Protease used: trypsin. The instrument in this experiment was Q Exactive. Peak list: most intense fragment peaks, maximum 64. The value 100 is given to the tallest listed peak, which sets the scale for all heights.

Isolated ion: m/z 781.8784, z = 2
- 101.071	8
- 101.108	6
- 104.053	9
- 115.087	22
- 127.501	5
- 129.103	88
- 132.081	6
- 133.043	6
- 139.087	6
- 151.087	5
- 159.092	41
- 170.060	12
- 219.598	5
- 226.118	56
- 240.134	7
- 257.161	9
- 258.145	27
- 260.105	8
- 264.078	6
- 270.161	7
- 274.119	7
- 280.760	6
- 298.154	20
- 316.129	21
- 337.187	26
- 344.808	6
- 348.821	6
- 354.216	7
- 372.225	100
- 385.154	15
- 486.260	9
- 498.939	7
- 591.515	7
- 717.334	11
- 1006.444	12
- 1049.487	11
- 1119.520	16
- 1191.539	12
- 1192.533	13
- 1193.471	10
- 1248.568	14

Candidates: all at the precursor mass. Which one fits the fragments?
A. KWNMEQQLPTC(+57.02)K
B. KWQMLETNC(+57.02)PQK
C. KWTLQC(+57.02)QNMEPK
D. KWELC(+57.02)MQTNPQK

D, i.e. KWELC(+57.02)MQTNPQK.

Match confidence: almost certain, 99%
Interpreted peaks:
y3 372.225
y4 486.260
y8 1006.444
y9 1119.520
y10 1248.568
b5 717.334
b9 1191.539
y1-18 129.103
y2-18 257.161
y2-17 258.145
b2-17 298.154
a1 101.108
PQ internal 226.118
MQ internal 260.105
LC(+57.02) internal 274.119
WE internal 316.129
imm(Q) 101.071
imm(M) 104.053
imm(C(cam)) 133.043
imm(W) 159.092
b9 isotope 1192.533